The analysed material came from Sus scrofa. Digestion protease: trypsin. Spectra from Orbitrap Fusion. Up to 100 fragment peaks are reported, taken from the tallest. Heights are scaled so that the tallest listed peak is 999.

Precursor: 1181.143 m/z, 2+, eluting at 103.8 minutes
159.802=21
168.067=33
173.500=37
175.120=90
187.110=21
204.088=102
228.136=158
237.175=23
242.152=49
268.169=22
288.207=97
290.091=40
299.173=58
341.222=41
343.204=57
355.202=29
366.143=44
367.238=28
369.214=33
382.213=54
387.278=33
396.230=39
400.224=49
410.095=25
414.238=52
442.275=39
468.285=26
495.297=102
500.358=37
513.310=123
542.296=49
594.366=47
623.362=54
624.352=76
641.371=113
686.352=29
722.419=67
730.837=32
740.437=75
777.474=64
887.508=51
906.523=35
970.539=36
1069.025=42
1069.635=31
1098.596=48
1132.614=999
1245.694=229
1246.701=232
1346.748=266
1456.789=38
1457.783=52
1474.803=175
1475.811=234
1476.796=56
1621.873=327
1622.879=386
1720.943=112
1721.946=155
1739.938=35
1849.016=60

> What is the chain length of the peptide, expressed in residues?
20 residues in total.

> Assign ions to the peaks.
* 175.120 = y1
* 288.207 = y2
* 387.278 = y3
* 500.358 = y4
* 777.474 = y6
* 906.523 = y7
* 1132.614 = y9
* 1245.694 = y10
* 1346.748 = y11
* 1474.803 = y12
* 1621.873 = y13
* 1720.943 = y14
* 1849.016 = y15
* 228.136 = b2
* 299.173 = b3
* 400.224 = b4
* 513.310 = b5
* 641.371 = b6
* 740.437 = b7
* 887.508 = b8
* 1456.789 = y12-H2O
* 1457.783 = y12-NH3
* 382.213 = b4-H2O
* 495.297 = b5-H2O
* 623.362 = b6-H2O
* 722.419 = b7-H2O
* 1098.596 = b10-H2O
* 242.152 = int LQ
* 341.222 = int LQV
* 343.204 = int TLQ
* 414.238 = int QATL
* 1246.701 = y10 13C
* 1475.811 = y12 13C
* 1622.879 = y13 13C
* 1721.946 = y14 13C

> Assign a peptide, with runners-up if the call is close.
1. VQATLQVFQTLPEENYLVLR	very strong, 99%

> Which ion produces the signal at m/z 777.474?
Ion: y6. m/z: 777.474. Corresponds to the last 6 residues (NYLVLR), charge 1+.

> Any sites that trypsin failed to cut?
No, none.

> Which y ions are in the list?
y1, y2, y3, y4, y6, y7, y9, y10, y11, y12, y13, y14 and y15.